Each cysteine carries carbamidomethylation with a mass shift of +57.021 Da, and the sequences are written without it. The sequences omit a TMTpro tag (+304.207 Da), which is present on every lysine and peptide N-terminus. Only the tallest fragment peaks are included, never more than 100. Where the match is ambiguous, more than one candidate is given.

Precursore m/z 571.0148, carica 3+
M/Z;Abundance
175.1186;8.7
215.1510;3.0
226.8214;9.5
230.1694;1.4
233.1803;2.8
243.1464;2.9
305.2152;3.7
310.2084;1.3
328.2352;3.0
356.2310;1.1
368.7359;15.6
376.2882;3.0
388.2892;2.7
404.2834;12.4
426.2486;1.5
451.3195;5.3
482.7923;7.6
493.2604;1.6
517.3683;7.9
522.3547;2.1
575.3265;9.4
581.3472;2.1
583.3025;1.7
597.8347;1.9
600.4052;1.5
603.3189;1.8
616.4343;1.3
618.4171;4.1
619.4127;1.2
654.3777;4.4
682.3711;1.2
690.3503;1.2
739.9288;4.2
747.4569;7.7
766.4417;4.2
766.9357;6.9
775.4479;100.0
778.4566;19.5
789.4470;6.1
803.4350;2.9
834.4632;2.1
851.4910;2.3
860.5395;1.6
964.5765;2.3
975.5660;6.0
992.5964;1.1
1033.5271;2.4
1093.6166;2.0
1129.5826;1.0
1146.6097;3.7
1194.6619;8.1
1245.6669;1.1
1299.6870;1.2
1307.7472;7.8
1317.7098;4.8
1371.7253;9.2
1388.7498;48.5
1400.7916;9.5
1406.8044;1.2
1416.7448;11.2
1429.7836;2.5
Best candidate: VITELDKER
How sure: very strong, 99%
Formula: C63[13C]14H133N15[15N]4O23; Intensity explained: 27%; From protein: Chromosome partition protein Smc (smc, Q6MNS9); Position in protein: 443-451; Neutral mass: 1710.023 Da; Order not shown by the fragments: K7-E8
Peak assignments: 175.1186 = y1, 305.2152 = tag ion, 368.7359 = y3(2+), 376.2882 = a1, 404.2834 = b1, 426.2486 = y4(2+), 482.7923 = y5(2+), 517.3683 = b2, 597.8347 = y7(2+), 600.4052 = b3-H2O, 618.4171 = b3, 654.3777 = y8(2+), 747.4569 = b4, 834.4632 = y4-NH3, 851.4910 = y4, 860.5395 = b5, 964.5765 = y5, 975.5660 = b6, 1093.6166 = y6, 1194.6619 = y7, 1307.7472 = y8

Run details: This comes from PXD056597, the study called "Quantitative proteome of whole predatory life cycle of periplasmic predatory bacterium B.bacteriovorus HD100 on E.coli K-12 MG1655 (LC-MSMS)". This one is from Bdellovibrio bacteriovorus HD100. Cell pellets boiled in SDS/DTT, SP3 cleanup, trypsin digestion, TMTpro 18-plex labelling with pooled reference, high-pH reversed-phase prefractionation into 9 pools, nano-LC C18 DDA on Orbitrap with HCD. Sample details: strain: HD100 and K-12 MG1655; material: cell pellet; genotype: wild type; medium: Ca/HEPES buffer. Digest: trypsin. The instrument used was Orbitrap Fusion Lumos.